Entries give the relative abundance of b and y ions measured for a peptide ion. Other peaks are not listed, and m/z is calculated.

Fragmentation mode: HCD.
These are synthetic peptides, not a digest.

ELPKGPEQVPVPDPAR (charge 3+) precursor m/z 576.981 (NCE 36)
175.119 110 y1
243.134 60 b2
278.148 90 y5^2
343.209 999 y3
440.232 10 b8^2
458.236 10 y4
555.289 470 y5
654.357 50 y6
743.904 10 y14^2
751.410 949 y7
850.478 30 y8
879.457 110 b8
978.525 50 b9
1261.654 20 y12

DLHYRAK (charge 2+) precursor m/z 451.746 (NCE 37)
147.113 210 y1
337.690 789 y5^2
366.177 240 b3
374.251 190 y3
394.232 80 y6^2
537.314 999 y4
674.373 649 y5

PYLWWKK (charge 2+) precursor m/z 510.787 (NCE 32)
147.113 340 y1
261.123 799 b2
275.208 380 y2
374.207 350 b3
461.287 450 y3
560.287 230 b4
647.366 619 y4
746.366 90 b5
760.450 999 y5
923.514 999 y6

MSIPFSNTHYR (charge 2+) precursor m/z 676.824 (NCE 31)
175.119 50 y1
219.080 190 b2
332.164 40 b3
338.182 50 y2
462.720 60 y7^2
475.241 40 y3
511.246 759 y8^2
567.788 50 y9^2
576.289 40 y4
690.332 60 y5
777.364 300 y6
924.432 210 y7
1021.485 999 y8
1134.569 20 y9
1221.601 30 y10

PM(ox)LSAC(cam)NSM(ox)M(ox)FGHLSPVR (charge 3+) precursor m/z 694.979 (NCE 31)
175.119 293 y1
245.095 999 b2
354.711 93 y6^2
358.180 213 b3
371.240 373 y3
445.212 53 b4
456.756 27 y8^2
458.272 559 y4
530.274 40 y9^2
571.356 360 y5
647.308 120 y11^2
676.279 27 b6
704.329 120 y12^2
708.415 160 y6
765.437 373 y7
784.344 160 y13^2
813.333 40 b14^2
819.863 186 y14^2
863.379 293 y15^2
912.505 266 y8
919.921 266 y16^2
1059.540 107 y9

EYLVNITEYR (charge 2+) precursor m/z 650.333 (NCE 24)
175.119 40 y1
293.113 340 b2
338.182 110 y2
398.203 20 y6^2
406.197 270 b3
447.738 50 y7^2
467.225 100 y3
504.280 60 y8^2
505.266 60 b4
568.273 490 y4
585.811 20 y9^2
619.309 30 b5
681.357 230 y5
732.393 30 b6
795.400 999 y6
894.468 490 y7
1007.552 320 y8

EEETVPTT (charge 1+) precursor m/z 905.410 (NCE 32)
221.113 180 y2
259.092 370 b2
318.166 999 y3
388.135 220 b3
417.234 100 y4
489.183 180 b4

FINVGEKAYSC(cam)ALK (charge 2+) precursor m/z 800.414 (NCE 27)
147.113 200 y1
260.197 140 y2
261.160 220 b2
331.234 70 y3
375.203 569 b3
474.271 130 b4
491.265 30 y4
563.782 70 y10^2
578.297 160 y5
613.316 170 y11^2
660.335 40 b6
670.337 999 y12^2
726.879 210 y13^2
741.360 200 y6
812.397 350 y7
859.467 90 b8
940.492 270 y8
1022.531 70 b9
1069.535 140 y9
1109.563 30 b10
1126.556 839 y10
1225.625 200 y11
1339.667 210 y12
1340.630 200 b12
1453.714 70 b13

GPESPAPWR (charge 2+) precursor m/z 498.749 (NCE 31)
155.081 280 b2
175.119 40 y1
284.124 140 b3
313.674 40 y5^2
361.198 10 y2
371.156 100 b4
458.251 160 y3
470.238 40 y8^2
529.288 80 y4
626.341 999 y5
713.373 490 y6
842.416 240 y7

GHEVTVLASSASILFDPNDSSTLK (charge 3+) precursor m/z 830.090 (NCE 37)
147.113 170 y1
195.088 130 b2
212.103 80 b4^2
260.197 70 y2
324.130 170 b3
361.245 80 y3
368.703 110 b7^2
404.222 250 b8^2
423.199 140 b4
431.219 70 y8^2
448.277 70 y4
524.246 140 b5
535.309 220 y5
570.288 50 b12^2
623.315 430 b6
650.336 110 y6
736.399 370 b7
764.378 100 y7
807.436 410 b8
861.431 999 y8
894.468 190 b9
976.458 210 y9
981.500 80 b10
1123.527 270 y10
1139.569 80 b12
1236.611 130 y11